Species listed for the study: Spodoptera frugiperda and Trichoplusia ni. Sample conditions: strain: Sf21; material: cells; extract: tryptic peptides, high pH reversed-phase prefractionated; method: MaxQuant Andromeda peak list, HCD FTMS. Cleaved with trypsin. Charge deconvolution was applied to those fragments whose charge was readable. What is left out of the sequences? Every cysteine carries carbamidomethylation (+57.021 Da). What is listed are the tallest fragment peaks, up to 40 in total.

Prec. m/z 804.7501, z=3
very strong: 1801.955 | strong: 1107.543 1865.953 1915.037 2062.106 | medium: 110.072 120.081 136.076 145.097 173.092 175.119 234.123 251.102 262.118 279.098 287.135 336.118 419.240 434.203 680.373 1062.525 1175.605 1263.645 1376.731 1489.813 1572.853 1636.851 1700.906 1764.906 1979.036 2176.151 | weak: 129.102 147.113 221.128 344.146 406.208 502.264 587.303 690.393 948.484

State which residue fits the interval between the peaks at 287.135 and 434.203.
The gap equals 147.068 and corresponds to phenylalanine (F), which has a residue mass of 147.068.

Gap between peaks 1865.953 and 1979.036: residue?
Gap: 113.083 | Match: leucine or isoleucine (L/I) | Residue mass: 113.084

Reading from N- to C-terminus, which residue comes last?
R, arginine.

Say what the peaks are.
175.119 y1 | 680.373 y6 | 1107.543 y11 | 1263.645 y12 | 1376.731 y13 | 1489.813 y14 | 1636.851 y15 | 1764.906 y16 | 1865.953 y17 | 1979.036 y18 | 173.092 b2 | 287.135 b3 | 434.203 b4 | 1572.853 y15-64 | 1700.906 y16-64 | 1801.955 y17-64 | 1915.037 y18-64 | 2062.106 y19-64 | 2176.151 y20-64 | 145.097 a2 | 406.208 a4 | 120.081 Imm-F

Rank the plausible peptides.
* TANFITQM[+15.9949]LLRPGASDLTGSFR (confident, 99%)